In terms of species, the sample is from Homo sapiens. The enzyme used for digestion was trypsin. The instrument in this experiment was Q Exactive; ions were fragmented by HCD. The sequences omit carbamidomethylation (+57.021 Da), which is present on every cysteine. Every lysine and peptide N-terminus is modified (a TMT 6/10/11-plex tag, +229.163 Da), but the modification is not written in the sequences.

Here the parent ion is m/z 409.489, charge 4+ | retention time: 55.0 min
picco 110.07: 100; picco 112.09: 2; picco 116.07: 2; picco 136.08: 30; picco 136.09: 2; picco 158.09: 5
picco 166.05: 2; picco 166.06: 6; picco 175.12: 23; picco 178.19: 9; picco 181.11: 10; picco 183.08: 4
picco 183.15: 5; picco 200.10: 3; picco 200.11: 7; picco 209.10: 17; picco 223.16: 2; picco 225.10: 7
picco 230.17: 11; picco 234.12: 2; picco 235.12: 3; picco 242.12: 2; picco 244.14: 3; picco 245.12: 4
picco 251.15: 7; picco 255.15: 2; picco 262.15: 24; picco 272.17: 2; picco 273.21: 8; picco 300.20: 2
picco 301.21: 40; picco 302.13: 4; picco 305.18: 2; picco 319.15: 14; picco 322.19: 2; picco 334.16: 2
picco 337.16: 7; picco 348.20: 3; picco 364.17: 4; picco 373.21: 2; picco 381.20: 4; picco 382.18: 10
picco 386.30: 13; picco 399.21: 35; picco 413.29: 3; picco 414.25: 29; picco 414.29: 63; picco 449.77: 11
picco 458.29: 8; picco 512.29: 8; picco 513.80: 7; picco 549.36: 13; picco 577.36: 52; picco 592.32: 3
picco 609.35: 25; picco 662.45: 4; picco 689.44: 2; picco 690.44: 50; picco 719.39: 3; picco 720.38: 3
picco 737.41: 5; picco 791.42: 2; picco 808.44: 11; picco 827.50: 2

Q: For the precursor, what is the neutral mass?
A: The calculation (m/z − 1.00728) × 4 returns 1633.927 Da.

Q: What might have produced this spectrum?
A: ALYIHAQPLHSR
Confidence in the match: almost certain

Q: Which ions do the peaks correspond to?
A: 175.12 -> y_1; 262.15 -> y_2; 399.21 -> y_3; 200.11 -> y_3^2; 512.29 -> y_4; 609.35 -> y_5; 305.18 -> y_5^2; 737.41 -> y_6; 808.44 -> y_7; 301.21 -> b_1; 414.29 -> b_2; 577.36 -> b_3; 690.44 -> b_4; 827.50 -> b_5; 414.25 -> b_5^2; 449.77 -> b_6^2; 513.80 -> b_7^2; 158.09 -> y_1-17; 244.14 -> y_2-18; 245.12 -> y_2-17; 381.20 -> y_3-18; 382.18 -> y_3-17; 592.32 -> y_5-17; 719.39 -> y_6-18; 720.38 -> y_6-17; 791.42 -> y_7-17; 273.21 -> a_1; 386.30 -> a_2; 549.36 -> a_3; 662.45 -> a_4; 181.11 -> int(HA-28); 200.10 -> int(AQ); 209.10 -> int(HA); 223.16 -> int(IH-28); 225.10 -> int(HS); 251.15 -> int(IH); 322.19 -> int(IHA); 337.16 -> int(HAQ); 348.20 -> int(PLH); 110.07 -> Imm-H; 112.09 -> Imm-R-17; 136.08 -> Imm-Y; 230.17 -> cleaved tag

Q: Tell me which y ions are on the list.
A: y1, y2, y3, y4, y5, y6 and y7.

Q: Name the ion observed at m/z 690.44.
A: The peak at m/z 690.44 is assigned to b_4, which represents the first 4 residues (ALYI), charge 1+.

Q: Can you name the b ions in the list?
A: b1, b2, b3, b4, b5, b6 and b7.

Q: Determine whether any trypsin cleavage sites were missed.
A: No missed cleavages.